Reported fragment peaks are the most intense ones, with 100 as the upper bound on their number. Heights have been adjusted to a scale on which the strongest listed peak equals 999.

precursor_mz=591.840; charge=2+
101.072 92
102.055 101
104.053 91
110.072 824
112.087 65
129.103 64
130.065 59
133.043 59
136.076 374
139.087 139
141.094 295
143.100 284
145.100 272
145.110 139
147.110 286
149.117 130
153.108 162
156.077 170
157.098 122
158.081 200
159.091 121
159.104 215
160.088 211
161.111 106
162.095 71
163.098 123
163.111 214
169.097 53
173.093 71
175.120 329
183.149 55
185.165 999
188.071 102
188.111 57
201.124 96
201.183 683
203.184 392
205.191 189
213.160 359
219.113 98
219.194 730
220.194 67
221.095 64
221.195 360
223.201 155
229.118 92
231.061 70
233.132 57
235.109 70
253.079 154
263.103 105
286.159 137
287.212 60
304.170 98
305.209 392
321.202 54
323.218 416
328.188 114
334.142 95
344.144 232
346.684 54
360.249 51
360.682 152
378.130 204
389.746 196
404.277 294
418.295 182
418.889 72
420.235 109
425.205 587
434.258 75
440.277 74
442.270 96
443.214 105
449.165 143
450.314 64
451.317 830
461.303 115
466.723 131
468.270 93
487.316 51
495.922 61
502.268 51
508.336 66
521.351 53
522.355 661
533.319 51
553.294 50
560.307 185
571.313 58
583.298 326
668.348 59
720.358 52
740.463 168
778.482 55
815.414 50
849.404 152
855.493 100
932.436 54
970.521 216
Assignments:
451.317 y1
522.355 y2
740.463 y4
855.493 y5
970.521 y6
213.160 b2
328.188 b3
443.214 b4
425.205 b4-H2O
185.165 a2
334.142 int(DFA)
344.144 int(LDD)
378.130 int(DDF)
449.165 int(DDFA)
Putative peptide: VLDDFAAK[iTRAQ8plex] (confidence 98%)
PTMs: an iTRAQ 8-plex tag on K8
Molecular formula: C47[13C]7H87N12[15N]O16
Calculated monoisotopic mass: 1181.6599 Da
Explained intensity: 27%
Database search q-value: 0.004
Measured neutral mass: 1181.665 Da
Stretches of unproven order: V1-L2, F5-A6

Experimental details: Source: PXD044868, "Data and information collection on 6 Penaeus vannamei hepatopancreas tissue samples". Organism of origin: Penaeus vannamei. Conditions of this sample: material: hepatopancreas; treatment: white spot syndrome virus infection; time: 12 h post infection. Protease: trypsin. The data come from Q Exactive HF.